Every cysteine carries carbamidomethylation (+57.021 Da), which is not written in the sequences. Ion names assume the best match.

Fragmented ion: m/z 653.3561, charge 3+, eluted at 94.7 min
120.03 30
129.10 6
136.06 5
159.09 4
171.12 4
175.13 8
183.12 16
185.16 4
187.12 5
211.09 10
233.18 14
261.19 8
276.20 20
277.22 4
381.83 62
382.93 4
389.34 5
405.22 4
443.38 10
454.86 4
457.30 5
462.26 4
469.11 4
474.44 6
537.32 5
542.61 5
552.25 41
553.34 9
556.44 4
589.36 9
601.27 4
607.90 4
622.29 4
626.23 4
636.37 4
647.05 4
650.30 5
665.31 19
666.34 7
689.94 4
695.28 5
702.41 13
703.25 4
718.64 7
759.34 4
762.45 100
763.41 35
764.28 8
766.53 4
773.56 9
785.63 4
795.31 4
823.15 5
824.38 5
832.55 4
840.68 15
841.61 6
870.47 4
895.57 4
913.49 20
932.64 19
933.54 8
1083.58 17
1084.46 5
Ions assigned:
y1+ 175.13
y2+ 276.20
y3+ 405.22
y4+ 552.25
y5+ 665.31
y6+ 762.45
y6++ 381.83
y8+ 932.64
y15++ 785.63
b2+ 261.19
b3+ 389.34
b9+ 913.49
b9++ 457.30
b11+ 1083.58
y16-H2O++ 840.68
a2+ 233.18
immonium F 120.03
y4+ M+1 553.34
y5+ M+1 666.34
y6+ M+1 763.41
y8+ M+1 933.54
b11+ M+1 1084.46
Best hit: FLQGSHSGVIGLPLFETR
How sure: 99%
Mass error: +2.2 ppm | Explained intensity: 66% | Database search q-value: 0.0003 | Precursor neutral mass: 1957.046 Da | Residues the ladder does not order: F1-L2, G4-V9

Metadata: Species listed for the study: Rhizobium sp. Leaf68 and Sphingomonas sp. Leaf257. Cell pellets lysed in urea with sonication, reduced, alkylated, trypsin digested, C18 desalted; analysed by nanoUPLC on Orbitrap Fusion Tribrid, 3% ACN/0.1% FA resolubilization. The peptides come from proteins digested with trypsin. Instrument used: Orbitrap Fusion. Fragmentation used: HCD. Low-resolution MS/MS; allow 0.5 m/z on fragment masses.